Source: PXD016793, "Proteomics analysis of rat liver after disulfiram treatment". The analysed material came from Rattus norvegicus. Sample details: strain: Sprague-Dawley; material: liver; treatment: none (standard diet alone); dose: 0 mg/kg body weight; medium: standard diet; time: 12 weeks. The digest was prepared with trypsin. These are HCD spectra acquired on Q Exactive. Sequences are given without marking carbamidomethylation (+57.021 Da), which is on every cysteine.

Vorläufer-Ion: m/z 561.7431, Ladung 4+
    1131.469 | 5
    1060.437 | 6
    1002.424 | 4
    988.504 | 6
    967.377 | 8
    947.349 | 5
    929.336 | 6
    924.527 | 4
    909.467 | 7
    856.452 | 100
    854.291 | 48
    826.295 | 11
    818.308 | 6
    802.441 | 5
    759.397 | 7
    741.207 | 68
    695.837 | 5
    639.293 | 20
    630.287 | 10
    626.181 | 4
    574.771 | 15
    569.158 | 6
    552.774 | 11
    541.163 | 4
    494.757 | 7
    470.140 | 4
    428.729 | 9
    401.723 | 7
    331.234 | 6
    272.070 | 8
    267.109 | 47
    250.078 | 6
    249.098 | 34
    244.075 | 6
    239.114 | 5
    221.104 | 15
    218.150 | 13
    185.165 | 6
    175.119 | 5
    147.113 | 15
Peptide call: [Glu->pyro-Glu]-ECCHGDLLECADDRAELAK
Estimated probability: 75%
Lower-ranked matches: n/a
Precursor neutral mass: 2242.943 Da
Fragment matches: b6 (741.207), b7 (854.291), y11++ (639.293), y10++ (574.771), y1 (147.113), y2 (218.150), a7 (826.295), y11-H2O++ (630.287), b2 (272.070), b8 (967.377), y7++ (401.723), y9++ (494.757), y9 (988.504), a2 (244.075), b4 (569.158), y3 (331.234), y7 (802.441), y12++ (695.837), a4 (541.163), b5 (626.181)